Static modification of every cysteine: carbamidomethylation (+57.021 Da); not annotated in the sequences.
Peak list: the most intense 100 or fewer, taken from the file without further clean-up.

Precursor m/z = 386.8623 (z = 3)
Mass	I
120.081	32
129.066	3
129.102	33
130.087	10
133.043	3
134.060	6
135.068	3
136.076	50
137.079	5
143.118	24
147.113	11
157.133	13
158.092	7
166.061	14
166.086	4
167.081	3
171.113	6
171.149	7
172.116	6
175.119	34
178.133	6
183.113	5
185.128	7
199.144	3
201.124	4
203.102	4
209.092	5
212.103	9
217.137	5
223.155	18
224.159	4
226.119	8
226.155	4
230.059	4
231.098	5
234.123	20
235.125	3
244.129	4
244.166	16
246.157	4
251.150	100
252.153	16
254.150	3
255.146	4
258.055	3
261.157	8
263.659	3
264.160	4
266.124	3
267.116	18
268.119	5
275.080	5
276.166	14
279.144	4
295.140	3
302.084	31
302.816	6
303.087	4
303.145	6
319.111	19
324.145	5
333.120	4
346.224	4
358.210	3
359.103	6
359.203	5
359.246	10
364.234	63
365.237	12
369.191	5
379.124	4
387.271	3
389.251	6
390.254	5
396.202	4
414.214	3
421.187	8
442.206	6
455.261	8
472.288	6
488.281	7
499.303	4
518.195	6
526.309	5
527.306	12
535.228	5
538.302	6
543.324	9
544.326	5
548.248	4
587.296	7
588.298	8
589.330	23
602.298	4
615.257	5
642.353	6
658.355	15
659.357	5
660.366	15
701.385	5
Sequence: LHIYPNCNK (0.99)
PTMs: only the fixed ones; Molecular formula: C51H79N15O14S; Precursor error: -0.1 ppm; Bond coverage: 7 of 8; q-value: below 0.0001; Protein match: Signal peptidase I (lepB, B4F048); Location: 165-173; Protein's organism: Proteus mirabilis; Measured neutral mass: 1157.565 Da
Ion assignments: 251.150: b2; 364.234: b3; 136.076: immonium Y; 129.102: y1-18; 223.155: a2; 252.153: b2 13C; 365.237: b3 13C; 527.306: b4; 147.113: y1; 130.087: y1-17; 421.187: y3; 261.157: y2; 518.195: y4-17; 615.257: y5-17; 137.079: immonium Y 13C; 535.228: y4; 255.146: b4-18^2+; 499.303: a4; 244.129: y2-17; 346.224: b3-18; 224.159: a2 13C; 133.043: immonium C(cam); 414.214: internal HIY

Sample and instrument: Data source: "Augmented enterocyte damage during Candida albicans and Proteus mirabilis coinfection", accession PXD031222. Species in the dataset: Candida albicans and Proteus mirabilis HI4320. Recorded for this sample: strain: HI4320; medium: KBM cell culture medium; treatment: none (unconditioned medium); time: 5 h. The peptides come from proteins digested with trypsin. Run on Q Exactive HF.